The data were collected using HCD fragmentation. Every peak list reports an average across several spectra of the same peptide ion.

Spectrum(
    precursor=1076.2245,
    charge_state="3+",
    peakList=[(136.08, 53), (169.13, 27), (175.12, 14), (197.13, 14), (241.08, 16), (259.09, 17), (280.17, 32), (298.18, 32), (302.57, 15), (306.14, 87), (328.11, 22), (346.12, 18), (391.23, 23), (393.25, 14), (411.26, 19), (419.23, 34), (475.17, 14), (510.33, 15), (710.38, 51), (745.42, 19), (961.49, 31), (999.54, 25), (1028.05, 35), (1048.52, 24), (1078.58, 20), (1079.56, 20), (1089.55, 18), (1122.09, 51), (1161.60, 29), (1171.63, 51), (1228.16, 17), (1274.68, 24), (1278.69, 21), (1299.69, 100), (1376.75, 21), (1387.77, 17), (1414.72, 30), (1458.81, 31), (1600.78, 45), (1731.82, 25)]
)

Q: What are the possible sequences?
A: ESEEPVTIVSTGPQTNVALLLNSHPELHSK - 0.98

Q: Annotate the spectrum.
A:
- y21 2+, 1122.09
- y6, 710.38
- y22 2+, 1171.63
- y19 2+, 1028.05
- internal PVT-H2O, 280.17
- internal PVT, 298.18
- y13, 1458.81
- y10, 1161.60
- internal PV-CO, 169.13
- y18 2+, 999.54
- y11, 1274.68
- y9, 1048.52
- b3-H2O, 328.11
- y24 2+, 1278.69
- y26 2+, 1376.75
- y20 2+, 1078.58
- internal PVTI, 411.26
- b3, 346.12
- y12, 1387.77
- y23 2+, 1228.16
- internal EE, 259.09
- internal EE-H2O, 241.08
- internal PVTIV, 510.33
- internal PV, 197.13
- b4, 475.17

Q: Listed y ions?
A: y6, y9, y10, y11, y12, y13, y18, y19, y20, y21, y22, y23, y24 and y26.